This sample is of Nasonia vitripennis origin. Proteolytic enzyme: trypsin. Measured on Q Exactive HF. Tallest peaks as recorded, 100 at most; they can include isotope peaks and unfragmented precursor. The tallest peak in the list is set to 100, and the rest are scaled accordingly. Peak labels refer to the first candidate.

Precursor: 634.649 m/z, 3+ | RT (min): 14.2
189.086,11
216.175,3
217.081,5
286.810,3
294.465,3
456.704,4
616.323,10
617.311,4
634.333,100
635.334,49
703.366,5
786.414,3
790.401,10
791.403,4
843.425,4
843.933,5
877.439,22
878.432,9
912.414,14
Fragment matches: 189.086 = a2, 217.081 = b2, 456.704 = b8(2+), 703.366 = y6, 790.401 = y7, 791.403 = y7 isotope, 843.425 = y15(2+), 843.933 = y15(2+) isotope, 877.439 = y8, 912.414 = b8
Best candidate: SEDQRPQAISSSSERPK (confidence 90%)
Formula: C76H128N26O31; Calculated mass: 1900.9239 Da; Intensity explained: 31%; Cleavages seen: 5 of 16; Measured neutral mass: 1900.925 Da; Residues the ladder does not order: S1-E2, D3-A8, S12-K17